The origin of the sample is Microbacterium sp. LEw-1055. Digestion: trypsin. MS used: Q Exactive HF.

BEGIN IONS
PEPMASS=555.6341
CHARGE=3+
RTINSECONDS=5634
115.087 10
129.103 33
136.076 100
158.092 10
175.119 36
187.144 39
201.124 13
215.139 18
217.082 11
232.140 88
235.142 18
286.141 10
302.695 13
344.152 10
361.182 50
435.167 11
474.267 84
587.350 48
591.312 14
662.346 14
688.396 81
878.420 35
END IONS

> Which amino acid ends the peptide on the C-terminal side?
Arginine, written R.

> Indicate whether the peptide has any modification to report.
The answer is no.

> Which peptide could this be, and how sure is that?
1. KFSDLASEVTLLEGR (99%)

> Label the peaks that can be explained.
y1 (175.119), y2 (232.140), y3 (361.182), y4 (474.267), y5 (587.350), y6 (688.396), b5 (591.312), b6 (662.346), b8 (878.420), y1-NH3 (158.092), y3-NH3 (344.152), internal TL-CO (187.144), internal VT (201.124), internal TL (215.139), internal SE (217.082)

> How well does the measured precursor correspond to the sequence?
The theoretical value, m/z 555.6333, yields a relative error of +1.4 ppm.

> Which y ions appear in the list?
y1, y2, y3, y4, y5 and y6.